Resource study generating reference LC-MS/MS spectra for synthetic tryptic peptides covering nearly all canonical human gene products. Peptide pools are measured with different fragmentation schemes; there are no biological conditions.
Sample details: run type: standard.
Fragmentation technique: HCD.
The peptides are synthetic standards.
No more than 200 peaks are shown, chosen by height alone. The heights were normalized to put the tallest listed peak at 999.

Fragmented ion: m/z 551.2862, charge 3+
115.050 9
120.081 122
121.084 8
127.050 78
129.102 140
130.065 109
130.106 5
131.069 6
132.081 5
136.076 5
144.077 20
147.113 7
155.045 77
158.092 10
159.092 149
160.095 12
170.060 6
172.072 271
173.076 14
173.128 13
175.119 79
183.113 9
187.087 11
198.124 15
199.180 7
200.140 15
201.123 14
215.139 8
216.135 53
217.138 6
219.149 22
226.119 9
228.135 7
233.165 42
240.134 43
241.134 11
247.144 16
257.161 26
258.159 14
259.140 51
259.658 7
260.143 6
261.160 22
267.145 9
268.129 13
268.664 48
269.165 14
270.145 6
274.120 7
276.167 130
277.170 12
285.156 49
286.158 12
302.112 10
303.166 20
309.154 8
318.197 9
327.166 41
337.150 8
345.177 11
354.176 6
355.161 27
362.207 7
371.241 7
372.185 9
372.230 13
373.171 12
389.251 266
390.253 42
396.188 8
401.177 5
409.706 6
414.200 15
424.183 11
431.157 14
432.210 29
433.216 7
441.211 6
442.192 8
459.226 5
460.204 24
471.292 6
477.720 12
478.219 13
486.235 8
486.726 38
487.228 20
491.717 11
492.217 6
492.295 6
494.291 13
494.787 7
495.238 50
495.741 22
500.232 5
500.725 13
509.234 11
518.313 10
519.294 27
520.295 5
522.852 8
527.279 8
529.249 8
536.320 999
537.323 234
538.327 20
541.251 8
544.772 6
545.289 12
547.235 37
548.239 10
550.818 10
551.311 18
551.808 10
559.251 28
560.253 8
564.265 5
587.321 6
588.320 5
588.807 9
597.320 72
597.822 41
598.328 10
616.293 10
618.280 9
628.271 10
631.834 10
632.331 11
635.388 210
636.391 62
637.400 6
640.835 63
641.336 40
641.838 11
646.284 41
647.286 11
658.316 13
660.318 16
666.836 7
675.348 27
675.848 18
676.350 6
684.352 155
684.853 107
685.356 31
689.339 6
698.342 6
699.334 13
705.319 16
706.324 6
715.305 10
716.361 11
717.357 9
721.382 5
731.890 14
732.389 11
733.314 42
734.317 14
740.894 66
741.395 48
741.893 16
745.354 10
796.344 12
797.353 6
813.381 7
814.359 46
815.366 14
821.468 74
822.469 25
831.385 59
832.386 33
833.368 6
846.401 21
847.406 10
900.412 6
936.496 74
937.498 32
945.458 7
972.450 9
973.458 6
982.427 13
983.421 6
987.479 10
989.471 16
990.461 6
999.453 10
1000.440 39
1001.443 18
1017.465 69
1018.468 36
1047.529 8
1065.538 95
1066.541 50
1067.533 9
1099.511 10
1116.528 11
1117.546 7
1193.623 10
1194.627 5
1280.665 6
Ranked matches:
1) GNLSSKEDWVFLTR, 99%
Molecular formula: C74H114N20O23 | Error: +0.1 ppm | Backbone bonds with an ion: 12 of 13 | Neutral mass: 1650.837 Da | Residues the ladder does not order: G1-N2
Peak annotations: 120.08 -> immonium F, 121.08 -> immonium F iso1, 144.08 -> a2, 155.05 -> b2-NH3, 158.09 -> y1-NH3, 159.09 -> immonium W, 160.10 -> immonium W iso1, 172.07 -> b2, 173.08 -> b2 iso1, 173.13 -> LS-CO internal, 175.12 -> y1, 183.11 -> LS-H2O internal, 198.12 -> SK-H2O internal, 200.14 -> NL-CO internal, 201.12 -> LS internal, 215.14 -> LT internal, 216.14 -> SK internal, 217.14 -> SK internal iso1, 219.15 -> VF-CO internal, 228.14 -> NL internal, 233.17 -> FL-CO internal, 247.14 -> VF internal, 257.16 -> a3, 258.16 -> y2-H2O, 259.14 -> y2-NH3, 259.66 -> y4-H2O 2+, 260.14 -> y2-NH3 iso1, 261.16 -> FL internal, 267.15 -> b3-H2O, 268.13 -> b3-NH3, 268.66 -> y4 2+, 269.17 -> y4 2+ iso1, 274.12 -> DW-CO internal, 276.17 -> y2, 277.17 -> y2 iso1, 285.16 -> b3, 286.16 -> b3 iso1, 302.11 -> DW internal, 303.17 -> SSK internal, 318.20 -> y5 2+, 327.17 -> SKE-H2O internal, 345.18 -> SKE internal, 354.18 -> b4-H2O, 355.16 -> b4-NH3, 362.21 -> FLT internal, 371.24 -> y3-H2O, 372.19 -> b4, 373.17 -> KED internal, 389.25 -> y3, 390.25 -> y3 iso1, 431.16 -> EDW internal, 432.21 -> SSKE internal, 433.22 -> SSKE internal iso1, 441.21 -> b5-H2O, 442.19 -> b5-NH3, 460.20 -> SKED internal, 500.23 -> b9-H2O 2+, 500.73 -> b9-NH3 2+, 509.23 -> b9 2+, 518.31 -> y4-H2O, 519.29 -> y4-NH3, 520.30 -> y4-NH3 iso1, 536.32 -> y4, 537.32 -> y4 iso1, 538.33 -> y4 iso2, 545.29 -> precursor-H2O 3+, 559.25 -> KEDW internal, 560.25 -> KEDW internal iso1, 587.32 -> b6, 588.81 -> y9-NH3 2+, 597.32 -> y9 2+, 597.82 -> y9 2+ iso1, 598.33 -> y9 2+ iso2, 631.83 -> y10-H2O 2+, 632.33 -> y10-H2O 2+ iso1, 635.39 -> y5, 636.39 -> y5 iso1, 637.40 -> y5 iso2, 640.84 -> y10 2+, 641.34 -> y10 2+ iso1, 641.84 -> y10 2+ iso2, 675.35 -> y11-H2O 2+, 675.85 -> y11-H2O 2+ iso1, 676.35 -> y11-H2O 2+ iso2, 684.35 -> y11 2+, 684.85 -> y11 2+ iso1, 685.36 -> y11 2+ iso2, 698.34 -> b7-H2O, 699.33 -> b7-NH3, 716.36 -> b7, 731.89 -> y12-H2O 2+, 732.39 -> y12-H2O 2+ iso1, 740.89 -> y12 2+, 741.40 -> y12 2+ iso1, 741.89 -> y12 2+ iso2, 813.38 -> b8-H2O, 814.36 -> b8-NH3, 815.37 -> b8-NH3 iso1, 821.47 -> y6, 822.47 -> y6 iso1, 831.39 -> b8, 832.39 -> b8 iso1, 936.50 -> y7, 937.50 -> y7 iso1, 989.47 -> a9, 999.45 -> b9-H2O, 1000.44 -> b9-NH3, 1001.44 -> b9-NH3 iso1, 1017.47 -> b9, 1018.47 -> b9 iso1, 1047.53 -> y8-H2O, 1065.54 -> y8, 1066.54 -> y8 iso1, 1099.51 -> b10-NH3, 1116.53 -> b10, 1193.62 -> y9, 1194.63 -> y9 iso1, 1280.67 -> y10